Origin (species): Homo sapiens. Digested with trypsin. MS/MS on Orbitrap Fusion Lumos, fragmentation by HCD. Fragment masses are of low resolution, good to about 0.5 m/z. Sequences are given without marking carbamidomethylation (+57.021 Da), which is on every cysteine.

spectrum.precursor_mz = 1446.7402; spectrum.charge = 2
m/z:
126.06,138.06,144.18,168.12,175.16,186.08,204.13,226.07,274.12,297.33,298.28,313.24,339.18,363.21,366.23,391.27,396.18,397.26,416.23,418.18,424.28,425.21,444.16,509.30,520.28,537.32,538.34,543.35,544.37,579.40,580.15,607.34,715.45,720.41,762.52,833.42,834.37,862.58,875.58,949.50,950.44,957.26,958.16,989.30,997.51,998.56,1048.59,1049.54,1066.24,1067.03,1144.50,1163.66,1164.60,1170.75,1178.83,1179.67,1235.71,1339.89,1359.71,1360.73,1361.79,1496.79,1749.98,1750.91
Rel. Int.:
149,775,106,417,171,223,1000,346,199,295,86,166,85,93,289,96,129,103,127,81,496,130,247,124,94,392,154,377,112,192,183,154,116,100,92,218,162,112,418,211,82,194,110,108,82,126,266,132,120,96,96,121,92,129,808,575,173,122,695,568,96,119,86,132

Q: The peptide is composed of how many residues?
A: 27 residues in total.

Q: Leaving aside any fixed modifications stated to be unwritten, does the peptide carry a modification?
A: Yes, the following: cyclisation to pyroglutamate on the N-terminus.

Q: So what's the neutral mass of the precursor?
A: The calculation (m/z − 1.00728) × 2 returns 2891.466 Da.

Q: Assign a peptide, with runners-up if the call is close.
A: [-17.0265]-QSPQLPQAFYPVGHPVDVSFGDLLAAR
Confidence in the match: 99%
Other contenders: none

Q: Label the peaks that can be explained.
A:
y1	175.16
a4	396.18
b4	424.28
b4 isotope	425.21
a5	509.30
b5-NH3	520.28
b5	537.32
b5 isotope	538.34
y5	543.35
y5 isotope	544.37
y7	715.45
b7	762.52
b8	833.42
y8	862.58
y17 2+	875.58
y9	949.50
y9 isotope	950.44
y18 2+	957.26
y10	1048.59
y10 isotope	1049.54
y20 2+	1066.24
y11	1163.66
y11 isotope	1164.60
y22 2+	1178.83
y13	1359.71
y13 isotope	1360.73
y14	1496.79
y17	1749.98